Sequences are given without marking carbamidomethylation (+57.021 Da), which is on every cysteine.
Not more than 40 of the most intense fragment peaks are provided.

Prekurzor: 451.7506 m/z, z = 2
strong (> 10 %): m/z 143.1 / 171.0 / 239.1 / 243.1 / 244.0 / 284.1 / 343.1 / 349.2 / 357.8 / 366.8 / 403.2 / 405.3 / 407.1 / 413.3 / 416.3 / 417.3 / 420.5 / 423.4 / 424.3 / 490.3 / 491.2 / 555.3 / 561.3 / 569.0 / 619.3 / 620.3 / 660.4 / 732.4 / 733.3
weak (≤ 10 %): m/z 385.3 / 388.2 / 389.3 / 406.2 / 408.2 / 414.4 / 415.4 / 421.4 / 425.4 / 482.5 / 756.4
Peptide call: GLLESQQK
Match probability: 0.99
Next best: n/a
Modifications: none
Elemental formula: C38H67N11O14
Share of listed intensity explained: 54%
Source protein: Uncharacterized protein (TCDM_05355, V5BJ36)
Organism: Trypanosoma cruzi
Neutral mass: 901.487 Da
Order taken from the database: none
Fragment matches: a2 143.1; b2 171.0; b3 284.1; y6^2+ 366.8; y3 403.2; b4 413.3; b4 isotope 414.4; y7^2+ 423.4; y4 490.3; y4 isotope 491.2; y5 619.3; y5 isotope 620.3; y6 732.4; y6 isotope 733.3; b7 756.4

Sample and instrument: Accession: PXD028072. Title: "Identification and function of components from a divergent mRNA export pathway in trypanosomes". Sample origin: Trypanosoma cruzi Dm28c. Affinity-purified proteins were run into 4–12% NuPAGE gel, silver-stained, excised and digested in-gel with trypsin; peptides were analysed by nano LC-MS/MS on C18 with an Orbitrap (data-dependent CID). Conditions of this sample: strain: Dm28c; genotype: wild type. For digestion, trypsin was used. What were the spectra measured on? LTQ Orbitrap XL ETD. Low-resolution MS/MS; allow 0.5 m/z on fragment masses.